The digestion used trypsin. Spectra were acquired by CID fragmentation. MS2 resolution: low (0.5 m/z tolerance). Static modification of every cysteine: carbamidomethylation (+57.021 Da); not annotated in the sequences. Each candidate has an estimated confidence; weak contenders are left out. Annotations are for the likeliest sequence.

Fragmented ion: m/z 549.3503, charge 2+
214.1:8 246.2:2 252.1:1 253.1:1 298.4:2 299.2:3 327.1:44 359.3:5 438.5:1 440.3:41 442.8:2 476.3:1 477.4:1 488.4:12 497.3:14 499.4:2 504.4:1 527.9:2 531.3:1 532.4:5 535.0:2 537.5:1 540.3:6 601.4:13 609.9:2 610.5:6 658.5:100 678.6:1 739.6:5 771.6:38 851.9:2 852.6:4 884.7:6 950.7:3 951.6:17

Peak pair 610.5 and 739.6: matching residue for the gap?
For a gap of 129.1, the match is glutamate (E), with residue mass 129.0.

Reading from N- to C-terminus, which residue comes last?
Lysine, written K.

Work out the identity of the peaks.
y3 +LVK = 359.3 | y4 +E = 488.4 | y5 +I = 601.4 | y6 +G = 658.5 | y7 +I = 771.6 | y8 +L = 884.7 | y8²⁺ = 442.8 | y9²⁺ +L = 499.4 | b2 +(+43.01)-GL = 214.1 | b3 +L = 327.1 | b4 +I = 440.3 | b5 +G = 497.3 | b6 +I = 610.5 | b7 +E = 739.6 | b8 +L = 852.6 | b9 +V = 951.6 | a3 = 299.2 | p-H2O²⁺ = 540.3

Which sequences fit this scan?
  (+43.01)-GLLIGIELVK (90%)

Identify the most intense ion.
The peak at m/z 658.5 is the ion y6, which here means the last 6 residues (GIELVK), charge 1+.

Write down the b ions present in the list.
b2, b3, b4, b5, b6, b7, b8 and b9.

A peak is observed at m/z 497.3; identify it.
Peak m/z 497.3 -> b5: the first 5 residues (GLLIG), charge 1+.

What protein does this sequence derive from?
Uncharacterized aminotransferase YhxA (yhxA, P33189), residues 373 to 382.